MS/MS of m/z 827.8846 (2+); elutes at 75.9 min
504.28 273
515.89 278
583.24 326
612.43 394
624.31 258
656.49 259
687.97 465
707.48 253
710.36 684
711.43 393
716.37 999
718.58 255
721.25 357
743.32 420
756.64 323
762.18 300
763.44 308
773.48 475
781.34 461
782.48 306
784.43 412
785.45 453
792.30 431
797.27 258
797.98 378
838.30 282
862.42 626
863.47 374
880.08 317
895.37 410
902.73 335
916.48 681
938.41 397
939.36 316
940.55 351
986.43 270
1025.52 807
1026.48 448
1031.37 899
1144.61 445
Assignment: AM[+15.9949]EYIDVTPDVETR (very high)
PTMs: oxidation on M2
Explained intensity: 25%
Backbone bonds with an ion: 6 of 13
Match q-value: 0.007
Residues the ladder does not order: A1-Y4, P9-D10, V11-R14
Annotated peaks:
504.28: y4
716.37: y6
916.48: y8
1031.37: y9
1144.61: y10
624.31: b5
838.30: b7
721.25: b6-18

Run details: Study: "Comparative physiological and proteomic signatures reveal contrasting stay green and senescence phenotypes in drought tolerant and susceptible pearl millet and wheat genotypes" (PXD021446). Organisms in this study: Triticum aestivum and [Pennisetum] glaucum subsp. monodii. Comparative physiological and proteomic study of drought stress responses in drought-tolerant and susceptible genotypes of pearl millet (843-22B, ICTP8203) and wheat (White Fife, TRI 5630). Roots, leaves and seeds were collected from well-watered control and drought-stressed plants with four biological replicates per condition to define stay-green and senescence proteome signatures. Conditions of this sample: extract: total protein, SDS-PAGE pre-fractionated, in-gel tryptic digest. Enzyme used for proteolysis: trypsin. The mass spectrometer used was LTQ Orbitrap Elite, with CID as the fragmentation method. The fragment scans are low resolution (about ±0.5 m/z).